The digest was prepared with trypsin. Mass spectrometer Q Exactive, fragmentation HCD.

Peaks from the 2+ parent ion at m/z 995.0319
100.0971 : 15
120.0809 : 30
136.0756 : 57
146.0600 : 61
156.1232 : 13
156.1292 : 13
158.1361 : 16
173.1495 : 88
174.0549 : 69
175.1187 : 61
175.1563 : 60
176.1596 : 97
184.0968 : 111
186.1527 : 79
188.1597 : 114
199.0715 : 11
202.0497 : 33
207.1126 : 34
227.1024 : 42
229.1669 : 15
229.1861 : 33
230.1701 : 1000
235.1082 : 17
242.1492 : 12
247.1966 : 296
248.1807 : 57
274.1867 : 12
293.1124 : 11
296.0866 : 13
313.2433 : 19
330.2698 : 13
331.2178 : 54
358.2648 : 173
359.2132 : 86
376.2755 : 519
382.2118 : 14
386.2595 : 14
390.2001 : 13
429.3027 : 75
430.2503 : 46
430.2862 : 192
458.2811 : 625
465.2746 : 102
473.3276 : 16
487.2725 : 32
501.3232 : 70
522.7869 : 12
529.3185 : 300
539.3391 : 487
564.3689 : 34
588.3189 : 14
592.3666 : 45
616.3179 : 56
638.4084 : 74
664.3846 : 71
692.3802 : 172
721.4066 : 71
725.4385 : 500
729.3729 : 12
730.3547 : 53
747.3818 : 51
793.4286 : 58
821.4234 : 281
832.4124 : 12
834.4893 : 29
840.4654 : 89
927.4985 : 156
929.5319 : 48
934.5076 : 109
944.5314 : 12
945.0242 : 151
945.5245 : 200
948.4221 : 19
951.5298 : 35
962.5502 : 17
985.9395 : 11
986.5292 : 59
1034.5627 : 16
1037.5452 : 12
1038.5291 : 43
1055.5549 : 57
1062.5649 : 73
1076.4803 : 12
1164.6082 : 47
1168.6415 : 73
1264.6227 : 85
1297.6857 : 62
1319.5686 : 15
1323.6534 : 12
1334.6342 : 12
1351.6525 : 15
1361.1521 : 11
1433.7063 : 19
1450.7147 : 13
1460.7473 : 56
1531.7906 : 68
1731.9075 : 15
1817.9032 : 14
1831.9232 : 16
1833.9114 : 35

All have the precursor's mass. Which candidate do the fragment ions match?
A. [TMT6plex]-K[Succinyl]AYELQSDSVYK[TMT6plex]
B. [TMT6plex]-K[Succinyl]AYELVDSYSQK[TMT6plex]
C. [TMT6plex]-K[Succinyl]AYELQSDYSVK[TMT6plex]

A, which is [TMT6plex]-K[Succinyl]AYELQSDSVYK[TMT6plex].

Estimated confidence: high, 90%
Identified fragments: 136.0756: imm. Y; 207.1126: int. AY-28; 230.1701: tag ion; 235.1082: int. AY; 242.1492: int. LQ; 293.1124: int. YE; 358.2648: y1-18; 376.2755: y1; 430.2862: a1; 458.2811: b1; 501.3232: a2; 522.7869: b6-18^2; 529.3185: b2; 539.3391: y2; 638.4084: y3; 664.3846: a3; 692.3802: b3; 725.4385: y4; 793.4286: a4; 821.4234: b4; 840.4654: y5; 927.4985: y6; 934.5076: b5; 1037.5452: y7-18; 1038.5291: y7-17; 1055.5549: y7; 1062.5649: b6; 1168.6415: y8; 1264.6227: b8; 1297.6857: y9; 1323.6534: a9; 1334.6342: b9-17; 1351.6525: b9; 1433.7063: b10-17; 1450.7147: b10; 1460.7473: y10; 1531.7906: y11